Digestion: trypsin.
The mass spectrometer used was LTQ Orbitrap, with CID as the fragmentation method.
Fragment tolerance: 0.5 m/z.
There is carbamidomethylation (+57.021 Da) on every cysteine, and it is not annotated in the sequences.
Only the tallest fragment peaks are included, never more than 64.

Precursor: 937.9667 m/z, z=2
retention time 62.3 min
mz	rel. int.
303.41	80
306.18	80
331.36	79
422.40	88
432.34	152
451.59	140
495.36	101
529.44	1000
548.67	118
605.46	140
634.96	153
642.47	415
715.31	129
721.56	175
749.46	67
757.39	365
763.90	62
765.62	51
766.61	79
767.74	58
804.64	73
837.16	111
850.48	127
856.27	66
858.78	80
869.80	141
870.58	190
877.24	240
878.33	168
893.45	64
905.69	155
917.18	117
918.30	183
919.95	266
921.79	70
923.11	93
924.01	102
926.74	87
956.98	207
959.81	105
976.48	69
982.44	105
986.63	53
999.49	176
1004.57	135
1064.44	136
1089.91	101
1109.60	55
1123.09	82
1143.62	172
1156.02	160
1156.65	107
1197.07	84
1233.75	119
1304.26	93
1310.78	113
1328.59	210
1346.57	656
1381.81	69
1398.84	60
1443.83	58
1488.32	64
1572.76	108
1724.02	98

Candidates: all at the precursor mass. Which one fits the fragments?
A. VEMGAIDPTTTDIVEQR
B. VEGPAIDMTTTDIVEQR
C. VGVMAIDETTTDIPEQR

C. Matched b and y ions per candidate: 4 for A, 4 for B and 13 for C.

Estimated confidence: 99%
Peak annotations:
  303.41 y2
  432.34 y3
  529.44 y4
  642.47 y5
  757.39 y6
  959.81 y8
  1233.75 b12
  1346.57 b13
  1443.83 b14
  1572.76 b15
  999.49 b10-18
  1328.59 b13-18